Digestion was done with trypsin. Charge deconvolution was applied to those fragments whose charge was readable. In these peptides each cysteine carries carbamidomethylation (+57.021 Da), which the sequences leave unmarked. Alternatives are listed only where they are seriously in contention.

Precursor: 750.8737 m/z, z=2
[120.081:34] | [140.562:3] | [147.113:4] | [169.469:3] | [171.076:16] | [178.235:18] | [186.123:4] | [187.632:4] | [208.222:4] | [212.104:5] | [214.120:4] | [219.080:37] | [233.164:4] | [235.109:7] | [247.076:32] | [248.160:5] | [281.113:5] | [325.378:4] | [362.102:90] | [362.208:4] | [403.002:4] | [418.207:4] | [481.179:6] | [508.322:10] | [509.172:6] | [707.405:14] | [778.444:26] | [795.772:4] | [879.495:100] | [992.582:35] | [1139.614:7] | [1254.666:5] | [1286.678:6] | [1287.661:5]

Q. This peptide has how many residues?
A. Residues: 13.

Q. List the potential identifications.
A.
* DMDFITAAQFLTK	0.99

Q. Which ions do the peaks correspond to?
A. 147.11 y1 +K, 248.16 y2 +T, 707.41 y6, 778.44 y7 +A, 879.50 y8 +T, 992.58 y9 +I, 1254.67 y11 +DF, 247.08 b2 +DM, 362.10 b3 +D, 509.17 b4 +F, 219.08 a2, 481.18 a4, 362.21 internal FIT, 418.21 internal AAQF, 120.08 imm. F

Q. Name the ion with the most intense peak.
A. At m/z 879.495 the ion is y8, which denotes the last 8 residues (TAAQFLTK), charge 1+.

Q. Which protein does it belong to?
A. TBC1 domain family member 14-like (LOC113497856, A0A7E5VYJ8, Trichoplusia ni), residues 620 to 632.